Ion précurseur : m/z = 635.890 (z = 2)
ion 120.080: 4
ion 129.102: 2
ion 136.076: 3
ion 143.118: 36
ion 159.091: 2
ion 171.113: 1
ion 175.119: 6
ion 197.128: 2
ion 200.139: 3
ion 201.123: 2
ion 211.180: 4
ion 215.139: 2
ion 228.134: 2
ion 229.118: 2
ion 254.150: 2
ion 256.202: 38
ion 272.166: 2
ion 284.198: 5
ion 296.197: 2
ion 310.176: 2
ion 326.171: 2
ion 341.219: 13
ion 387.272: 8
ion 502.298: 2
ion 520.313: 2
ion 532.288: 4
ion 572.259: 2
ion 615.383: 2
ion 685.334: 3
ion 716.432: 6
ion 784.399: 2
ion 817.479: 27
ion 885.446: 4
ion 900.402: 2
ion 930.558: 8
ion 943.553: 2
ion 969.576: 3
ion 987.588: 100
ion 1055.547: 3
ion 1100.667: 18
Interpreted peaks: {"y1 +R": 175.119, "y3 +VI": 387.272, "y4 +D": 502.298, "y5 +L": 615.383, "y6 +T": 716.432, "y7 +T": 817.479, "y8 +I": 930.558, "y9 +G": 987.588, "y10 +I": 1100.667, "b1 +(+57.02)-L": 171.113, "b2 +I": 284.198, "b3 +G": 341.219, "y9-H2O": 969.576, "a1": 143.118, "a2": 256.202, "int IT-H2O": 197.128, "int LD-CO": 201.123, "int IT": 215.139, "int LD": 229.118}
Peptide: (+57.02)-LIGITTLDVIR
Reliability: 0.85
Close rivals: another sequence or form (0.15)
Chemical formula: C57H103N15O17 | Explained intensity: 83% | Backbone bonds with an ion: 9 of 10 | Precursor neutral mass: 1269.765 Da | Order not shown by the fragments: V9-I10

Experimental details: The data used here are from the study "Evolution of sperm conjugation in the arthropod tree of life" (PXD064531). Sample details: organism: Cuerna striata; material: spermatostyles (pooled from several males); extract: SDS-PAGE gel slice, in-gel tryptic digest; fraction: gel slice 3. Digestion protease: trypsin. Instrument = Orbitrap Fusion Lumos.